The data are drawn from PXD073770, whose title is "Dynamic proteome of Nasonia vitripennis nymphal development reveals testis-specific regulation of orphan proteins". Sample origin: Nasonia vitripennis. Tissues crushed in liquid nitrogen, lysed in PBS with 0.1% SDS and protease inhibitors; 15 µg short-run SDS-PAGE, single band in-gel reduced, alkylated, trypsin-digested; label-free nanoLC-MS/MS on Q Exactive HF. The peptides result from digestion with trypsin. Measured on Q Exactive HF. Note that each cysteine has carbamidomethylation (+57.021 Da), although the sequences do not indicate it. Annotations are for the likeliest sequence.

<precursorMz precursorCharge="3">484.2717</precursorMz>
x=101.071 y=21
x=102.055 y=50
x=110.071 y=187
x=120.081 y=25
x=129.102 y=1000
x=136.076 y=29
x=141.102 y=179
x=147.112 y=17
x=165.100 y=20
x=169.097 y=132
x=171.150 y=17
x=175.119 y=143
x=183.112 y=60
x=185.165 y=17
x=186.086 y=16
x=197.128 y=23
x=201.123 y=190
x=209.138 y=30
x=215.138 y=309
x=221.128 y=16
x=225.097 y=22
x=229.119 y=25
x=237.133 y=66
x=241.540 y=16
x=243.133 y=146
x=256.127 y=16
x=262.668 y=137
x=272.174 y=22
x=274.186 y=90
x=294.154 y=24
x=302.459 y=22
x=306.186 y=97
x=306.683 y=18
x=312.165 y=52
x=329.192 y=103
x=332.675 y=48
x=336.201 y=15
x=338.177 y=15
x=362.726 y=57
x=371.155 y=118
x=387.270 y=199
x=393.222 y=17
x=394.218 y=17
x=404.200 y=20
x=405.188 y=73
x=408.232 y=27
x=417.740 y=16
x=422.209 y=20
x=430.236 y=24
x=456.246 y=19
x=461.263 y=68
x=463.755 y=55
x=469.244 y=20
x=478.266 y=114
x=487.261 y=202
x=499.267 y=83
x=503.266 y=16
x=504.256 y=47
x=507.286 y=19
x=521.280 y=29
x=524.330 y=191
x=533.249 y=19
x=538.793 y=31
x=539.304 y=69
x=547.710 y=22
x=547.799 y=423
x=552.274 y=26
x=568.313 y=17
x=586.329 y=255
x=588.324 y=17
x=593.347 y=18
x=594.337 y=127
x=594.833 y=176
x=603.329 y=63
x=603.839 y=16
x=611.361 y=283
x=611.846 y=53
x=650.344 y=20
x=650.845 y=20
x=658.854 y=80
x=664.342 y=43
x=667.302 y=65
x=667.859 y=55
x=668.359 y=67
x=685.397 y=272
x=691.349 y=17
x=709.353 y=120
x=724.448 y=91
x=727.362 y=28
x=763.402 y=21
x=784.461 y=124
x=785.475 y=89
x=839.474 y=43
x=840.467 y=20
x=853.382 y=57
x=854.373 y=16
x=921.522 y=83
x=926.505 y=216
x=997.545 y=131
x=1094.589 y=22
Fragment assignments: 175.119 y1+ +R; 274.186 y2+ +V; 387.270 y3+ +L; 524.330 y4+ +H; 262.668 y4++; 611.361 y5+ +S; 306.186 y5++; 724.448 y6+ +I; 362.726 y6++; 839.474 y7+ +D; 926.505 y8+ +S; 463.755 y8++; 997.545 y9+ +A; 499.267 y9++; 1094.589 y10+ +P; 547.799 y10++; 611.846 y11++ +K; 408.232 y11+++; 229.119 b2+ +EV; 727.362 b7+; 593.347 y5-H2O+; 594.337 y5-NH3+; 538.793 y10-H2O++; 603.329 y11-NH3++; 507.286 b5-H2O+; 709.353 b7-H2O+; 102.055 a1+; 201.123 a2+; 478.266 prec-H2O+++; 141.102 internal PA-CO; 169.097 internal PA; 225.097 internal SH; 256.127 internal PAS; 371.155 internal PASD; 110.071 immonium H
Best match: EVKPASDISHLVR
Probability: 99%
Could also be: none
Elemental formula: C63H107N19O20; Calculated monoisotopic mass: 1449.7940 Da; Explained intensity: 46%; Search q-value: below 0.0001; Protein match: Tetratricopeptide SHNi-TPR domain-containing protein (100121842, A0A7M7GFB5); Location: 404-416; Species: Nasonia vitripennis; Precursor neutral mass: 1449.793 Da
Probable second peptide in the scan: LEQGVHVVVGTPGR/3 at m/z 483.27, with 243.133 b2+; 329.192 y3+; 487.261 y5+; 586.329 y6+; 664.342 b6+; 685.397 y7+; 784.461 y8+; 921.522 y9+